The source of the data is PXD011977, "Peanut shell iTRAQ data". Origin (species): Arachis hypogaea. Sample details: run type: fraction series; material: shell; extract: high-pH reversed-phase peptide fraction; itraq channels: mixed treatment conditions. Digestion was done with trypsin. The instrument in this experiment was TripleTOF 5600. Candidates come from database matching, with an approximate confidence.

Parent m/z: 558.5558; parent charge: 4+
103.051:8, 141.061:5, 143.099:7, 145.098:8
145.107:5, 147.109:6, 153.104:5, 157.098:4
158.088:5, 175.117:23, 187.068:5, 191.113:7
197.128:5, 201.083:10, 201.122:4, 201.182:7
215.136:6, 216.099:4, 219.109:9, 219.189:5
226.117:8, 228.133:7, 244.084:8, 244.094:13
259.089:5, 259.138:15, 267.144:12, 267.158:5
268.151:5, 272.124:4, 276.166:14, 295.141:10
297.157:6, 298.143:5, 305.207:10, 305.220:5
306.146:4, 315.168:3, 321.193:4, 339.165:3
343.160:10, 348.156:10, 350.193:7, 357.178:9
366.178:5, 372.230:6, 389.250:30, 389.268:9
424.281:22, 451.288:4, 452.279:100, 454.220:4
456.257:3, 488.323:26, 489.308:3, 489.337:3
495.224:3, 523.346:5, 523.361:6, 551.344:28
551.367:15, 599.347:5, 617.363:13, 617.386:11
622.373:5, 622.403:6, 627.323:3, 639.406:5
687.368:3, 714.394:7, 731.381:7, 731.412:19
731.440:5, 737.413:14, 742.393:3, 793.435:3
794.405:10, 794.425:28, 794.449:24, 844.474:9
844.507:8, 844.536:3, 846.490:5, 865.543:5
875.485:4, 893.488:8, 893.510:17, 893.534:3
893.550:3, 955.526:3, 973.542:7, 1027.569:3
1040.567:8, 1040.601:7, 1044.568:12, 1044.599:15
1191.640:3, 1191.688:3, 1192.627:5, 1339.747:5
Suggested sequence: (+304.21)-FVADGVFFAELNEVLTR, very strong
Mods: an iTRAQ 8-plex tag on the N-terminus | Intensity explained: 53% | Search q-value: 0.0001 | Order not fixed by the main ion series: A3-D4
Fragment ions: y1 at 175.117; y2 at 276.166; y3 at 389.250; y4 at 488.323; y5 at 617.363; y6 at 731.412; y7 at 844.474; y8 at 973.542; y9 at 1044.568; y10 at 1191.640; b1 at 452.279; b2 at 551.344; b4 at 737.413; b5 at 794.425; b6 at 893.510; b7 at 1040.567; y2-NH3 at 259.138; y3-NH3 at 372.230; y5-H2O at 599.347; y8-H2O at 955.526; b6-H2O at 875.485; a1 at 424.281; a2 at 523.361; int(GV) at 157.098; int(NE-CO) at 216.099; int(LN) at 228.133; int(NE) at 244.094; int(DGV) at 272.124; int(ELN-H2O) at 339.165; int(NEV) at 343.160; int(FAE) at 348.156; int(ELN) at 357.178; int(FFAE) at 495.224